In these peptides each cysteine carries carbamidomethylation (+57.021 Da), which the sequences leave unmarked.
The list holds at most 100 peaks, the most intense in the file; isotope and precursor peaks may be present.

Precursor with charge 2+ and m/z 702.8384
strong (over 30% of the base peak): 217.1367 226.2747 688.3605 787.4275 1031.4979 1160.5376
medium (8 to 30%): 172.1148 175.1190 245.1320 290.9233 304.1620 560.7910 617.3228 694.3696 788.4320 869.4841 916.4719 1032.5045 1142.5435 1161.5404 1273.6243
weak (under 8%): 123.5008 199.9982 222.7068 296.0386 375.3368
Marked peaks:
mz,ion
175.1190,y1
304.1620,y2
617.3228,y5
688.3605,y6
787.4275,y7
916.4719,y8
1031.4979,y9
1160.5376,y10
1273.6243,y11
245.1320,b2
1142.5435,y10-H2O
217.1367,a2
788.4320,y7 isotope
1032.5045,y9 isotope
1161.5404,y10 isotope
Putative IDs:
- MLEDEVAALEER, confident, 99%
Modified residues: none
Precursor error: +1.4 ppm
Matched intensity: 72%
Bonds covered: 9 of 11
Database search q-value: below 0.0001
From protein: Uncharacterized protein (CHLRE_18g749797v5, A0A2K3CNK3)
Taxon: Chlamydomonas reinhardtii
Precursor neutral mass: 1403.662 Da
Order not fixed by the main ion series: A8-E10

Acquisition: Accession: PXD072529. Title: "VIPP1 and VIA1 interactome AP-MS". Species listed for the study: Synechocystis sp. PCC 6803 and Chlamydomonas reinhardtii. Sample conditions: extract: co-immunoprecipitation eluate, in-gel trypsin digest. The protease used was trypsin. Ions fragmented via HCD.